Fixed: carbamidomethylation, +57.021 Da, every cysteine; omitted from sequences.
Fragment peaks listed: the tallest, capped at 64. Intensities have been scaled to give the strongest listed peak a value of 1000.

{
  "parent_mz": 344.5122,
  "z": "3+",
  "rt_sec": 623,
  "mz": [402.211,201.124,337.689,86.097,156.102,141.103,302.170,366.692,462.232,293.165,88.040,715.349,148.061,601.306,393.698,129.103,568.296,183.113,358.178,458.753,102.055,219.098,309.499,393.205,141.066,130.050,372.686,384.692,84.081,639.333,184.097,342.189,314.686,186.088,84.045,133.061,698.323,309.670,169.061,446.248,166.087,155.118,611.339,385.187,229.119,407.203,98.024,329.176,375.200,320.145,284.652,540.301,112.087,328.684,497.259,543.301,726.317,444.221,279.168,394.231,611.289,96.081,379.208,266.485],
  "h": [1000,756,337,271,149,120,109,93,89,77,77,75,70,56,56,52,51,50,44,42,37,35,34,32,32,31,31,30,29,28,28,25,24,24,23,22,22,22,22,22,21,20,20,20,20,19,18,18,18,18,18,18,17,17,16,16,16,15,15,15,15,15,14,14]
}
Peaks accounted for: imm(E-H2O) = 84.045; imm(L/I) = 86.097; a1+ = 88.040; imm(E) = 102.055; imm(R-NH3) = 112.087; y1-H2O+ = 130.050; y1+ = 148.061; AN internal = 186.088; a2+ = 201.124; y2+ = 219.098; b2+ = 229.119; y5++ = 309.670; ANR internal = 342.189; y6++ = 366.692; y3+ = 375.200; y7-H2O++ = 393.205; y7-NH3++ = 393.698; y7++ = 402.211; y4-H2O+ = 444.221; y8++ = 458.753; y4+ = 462.232; y5-NH3+ = 601.306; y6-NH3+ = 715.349
ID: DIANRSRAE
Confidence: firm, 99%
Not ruled out: none
Mods: none; Elemental formula: C40H70N16O16; Theoretical neutral mass: 1030.5156 Da; Share of listed intensity explained: 64%; Bond coverage: 8 of 8; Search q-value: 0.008; Measured neutral mass: 1030.515 Da; Stretches of unproven order: none

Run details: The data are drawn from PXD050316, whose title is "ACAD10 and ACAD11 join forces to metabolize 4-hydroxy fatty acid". Sample source (organism): Homo sapiens. Experimental condition: material: cell lysate affinity pull-down; extract: anti-HA pull-down. The proteins underwent Glu-C digestion. Which instrument and fragmentation? Orbitrap Fusion Lumos and HCD.